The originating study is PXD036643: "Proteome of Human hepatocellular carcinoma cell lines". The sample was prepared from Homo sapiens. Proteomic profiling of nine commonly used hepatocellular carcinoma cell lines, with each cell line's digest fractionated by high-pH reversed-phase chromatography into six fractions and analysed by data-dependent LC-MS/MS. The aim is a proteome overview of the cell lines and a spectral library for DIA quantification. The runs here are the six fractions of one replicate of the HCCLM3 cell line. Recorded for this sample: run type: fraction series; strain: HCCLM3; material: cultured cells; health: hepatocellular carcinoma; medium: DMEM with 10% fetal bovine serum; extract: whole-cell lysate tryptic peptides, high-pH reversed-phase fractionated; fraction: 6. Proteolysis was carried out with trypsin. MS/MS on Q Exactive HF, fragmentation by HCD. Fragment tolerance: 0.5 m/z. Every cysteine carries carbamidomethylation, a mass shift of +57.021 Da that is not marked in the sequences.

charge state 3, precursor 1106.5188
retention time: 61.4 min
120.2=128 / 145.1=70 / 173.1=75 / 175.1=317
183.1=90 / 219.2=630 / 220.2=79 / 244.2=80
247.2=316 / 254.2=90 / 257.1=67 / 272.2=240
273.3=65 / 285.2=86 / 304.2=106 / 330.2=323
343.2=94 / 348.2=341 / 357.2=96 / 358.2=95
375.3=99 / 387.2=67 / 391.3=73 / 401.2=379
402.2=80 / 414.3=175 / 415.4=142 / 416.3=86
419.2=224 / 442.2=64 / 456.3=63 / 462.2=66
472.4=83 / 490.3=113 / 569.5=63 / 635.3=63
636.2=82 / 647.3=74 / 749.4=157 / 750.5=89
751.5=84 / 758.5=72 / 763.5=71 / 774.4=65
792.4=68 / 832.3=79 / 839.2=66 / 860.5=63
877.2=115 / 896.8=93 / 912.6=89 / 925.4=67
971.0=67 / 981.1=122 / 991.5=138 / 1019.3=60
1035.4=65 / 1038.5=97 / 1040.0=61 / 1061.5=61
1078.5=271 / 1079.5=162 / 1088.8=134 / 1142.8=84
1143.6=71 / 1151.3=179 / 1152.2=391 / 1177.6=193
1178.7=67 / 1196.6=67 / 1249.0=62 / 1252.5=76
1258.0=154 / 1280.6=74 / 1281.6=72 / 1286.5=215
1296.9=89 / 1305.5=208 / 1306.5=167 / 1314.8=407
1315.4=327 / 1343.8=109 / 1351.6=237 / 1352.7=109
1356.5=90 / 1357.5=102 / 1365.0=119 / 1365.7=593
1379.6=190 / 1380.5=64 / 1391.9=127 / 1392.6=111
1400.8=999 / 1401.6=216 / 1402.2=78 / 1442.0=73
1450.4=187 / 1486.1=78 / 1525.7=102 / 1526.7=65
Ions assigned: 175.1 is y1 +R; 387.2 is y3 +LV; 749.4 is y6 +CMA; 375.3 is y6(2+); 991.5 is y8 +NQ; 1078.5 is y9 +S; 1177.6 is y10 +V; 1525.7 is y13 +GYQ; 763.5 is y13(2+); 1258.0 is y21(2+); 1286.5 is y22(2+) +G; 1314.8 is y23(2+) +G; 1400.8 is y25(2+) +AT; 1450.4 is y26(2+) +V; 247.2 is b2 +FV; 348.2 is b3 +T; 419.2 is b4 +A; 1038.5 is b11; 1280.6 is b13 +NQ; 1379.6 is b14 +V; 832.3 is b16(2+) +HF; 896.8 is b17(2+) +E; 925.4 is b18(2+) +G; 257.1 is y2-NH3; 1061.5 is y9-NH3; 330.2 is b3-H2O; 401.2 is b4-H2O; 219.2 is a2; 490.3 is a5; 1252.5 is a13; 1351.6 is a14; 1305.5 is y11 or y23-H2O(2+); 1365.0 is y24(2+) or b25(2+); 402.2 is b4-H2O iso1; 750.5 is y6 iso1; 1079.5 is y9 iso1; 1178.7 is y10 iso1; 1281.6 is b13 iso1; 1380.5 is b14 iso1; 1526.7 is y13 iso1
Top hit: FVTAVATGGPDNQVHFEGYQVSNQCMALVR plus a sodium ion in place of a proton (+21.982 Da), site not determined
Conf.: probable, 90%
Protein's organism: Homo sapiens
Measured neutral mass: 3316.535 Da